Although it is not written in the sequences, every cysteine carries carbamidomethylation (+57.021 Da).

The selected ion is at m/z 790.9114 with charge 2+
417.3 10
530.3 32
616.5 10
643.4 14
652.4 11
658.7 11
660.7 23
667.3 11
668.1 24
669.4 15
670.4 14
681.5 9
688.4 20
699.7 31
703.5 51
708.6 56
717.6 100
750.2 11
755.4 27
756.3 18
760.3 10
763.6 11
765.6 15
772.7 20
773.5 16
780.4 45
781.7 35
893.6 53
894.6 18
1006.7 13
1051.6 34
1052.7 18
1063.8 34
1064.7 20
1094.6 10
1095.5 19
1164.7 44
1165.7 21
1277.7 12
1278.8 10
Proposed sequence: TTDVTGIIHLPEGVE
ID confidence: 0.99
PTMs: none
Elemental formula: C69H113N17O25
Calculated mass: 1579.8094 Da
Mass error: -0.7 ppm
Matched intensity: 56%
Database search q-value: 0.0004
Precursor neutral mass: 1579.808 Da
Order taken from the database: T1-V4, P11-E12, G13-V14
Explained peaks:
- y5, 530.3
- y6, 643.4
- y7, 780.4
- y8, 893.6
- y9, 1006.7
- y10, 1063.8
- y11, 1164.7
- b4, 417.3
- b7, 688.4
- b10, 1051.6
- b12, 1277.7
- b14(2+), 717.6
- precursor-18(2+), 781.7
- y8 isotope, 894.6
- b10 isotope, 1052.7
- y10 isotope, 1064.7
- y11 isotope, 1165.7
- b12 isotope, 1278.8

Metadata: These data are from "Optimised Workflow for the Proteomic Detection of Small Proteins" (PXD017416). The sample under study is from Bacillus subtilis subsp. subtilis str. 168. The digesting enzyme was trypsin. Ions fragmented via CID. Expect fragment mass errors of up to 0.5 m/z.